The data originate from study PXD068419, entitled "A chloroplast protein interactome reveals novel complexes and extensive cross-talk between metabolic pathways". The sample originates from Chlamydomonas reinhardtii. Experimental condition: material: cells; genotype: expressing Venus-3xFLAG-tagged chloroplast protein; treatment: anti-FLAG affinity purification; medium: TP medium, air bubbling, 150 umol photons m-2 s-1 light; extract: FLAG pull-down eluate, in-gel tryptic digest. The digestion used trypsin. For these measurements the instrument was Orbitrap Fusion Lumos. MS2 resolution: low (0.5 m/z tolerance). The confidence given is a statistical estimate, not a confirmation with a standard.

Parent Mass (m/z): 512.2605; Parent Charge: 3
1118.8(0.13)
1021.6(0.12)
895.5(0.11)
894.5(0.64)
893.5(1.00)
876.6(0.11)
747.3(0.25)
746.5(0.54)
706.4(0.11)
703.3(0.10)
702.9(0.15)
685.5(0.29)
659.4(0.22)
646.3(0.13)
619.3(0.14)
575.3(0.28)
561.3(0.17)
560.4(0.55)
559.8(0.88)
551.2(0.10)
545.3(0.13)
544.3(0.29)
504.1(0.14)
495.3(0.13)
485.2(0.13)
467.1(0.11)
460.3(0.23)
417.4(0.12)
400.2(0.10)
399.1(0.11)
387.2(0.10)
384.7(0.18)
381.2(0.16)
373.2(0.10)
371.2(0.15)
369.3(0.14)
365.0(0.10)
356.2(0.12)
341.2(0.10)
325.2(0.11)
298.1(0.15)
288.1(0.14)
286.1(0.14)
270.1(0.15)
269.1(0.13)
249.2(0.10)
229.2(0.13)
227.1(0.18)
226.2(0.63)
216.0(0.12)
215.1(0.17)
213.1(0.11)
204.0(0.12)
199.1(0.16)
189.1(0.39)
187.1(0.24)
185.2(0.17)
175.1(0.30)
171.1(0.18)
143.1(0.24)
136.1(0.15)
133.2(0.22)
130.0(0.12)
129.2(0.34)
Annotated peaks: {"175.1": "y1 +R", "288.1": "y2 +L", "544.3": "y4 +QQ", "659.4": "y5 +D", "746.5": "y6 +S", "893.5": "y7 +F", "1021.6": "y8 +K", "559.8": "y9 2+ +P", "189.1": "b2 +MG", "171.1": "b2-H2O", "399.1": "b4-H2O", "545.3": "y4 iso1", "747.3": "y6 iso1", "894.5": "y7 iso1"}
Possible identities:
- MGLDPKFSDQQLR (confident, 99%)
PTMs: none | Precursor mass error: -0.8 ppm | Matched intensity: 38% | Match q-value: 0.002 | Taxon: Chlamydomonas reinhardtii | Measured neutral mass: 1533.760 Da